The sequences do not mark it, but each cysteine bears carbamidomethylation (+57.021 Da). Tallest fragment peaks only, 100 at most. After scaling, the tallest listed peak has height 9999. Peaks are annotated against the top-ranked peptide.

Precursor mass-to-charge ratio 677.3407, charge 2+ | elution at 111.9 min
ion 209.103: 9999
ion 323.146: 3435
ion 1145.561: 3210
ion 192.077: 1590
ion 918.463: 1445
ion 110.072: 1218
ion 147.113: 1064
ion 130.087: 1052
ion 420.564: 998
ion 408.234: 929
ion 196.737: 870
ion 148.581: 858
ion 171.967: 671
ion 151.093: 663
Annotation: 147.113 y1, 209.103 b2, 323.146 b3, 130.087 y1-17, 110.072 immonium H
Shortlist:
  AHNIDLENTAQK, very likely, 90%
Modifications: none
Elemental formula: C56H92N18O21
Calculated monoisotopic mass: 1352.6684 Da
From protein: Transaldolase (tal, A0A7K1NZK3)
Residues: 285-296
Measured neutral mass: 1352.667 Da
Residues the ladder does not order: A1-H2, I4-Q11

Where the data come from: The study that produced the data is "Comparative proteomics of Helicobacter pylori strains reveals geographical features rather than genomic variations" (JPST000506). Recorded for this sample: organism: Helicobacter pylori. Peptides were generated by digestion with trypsin.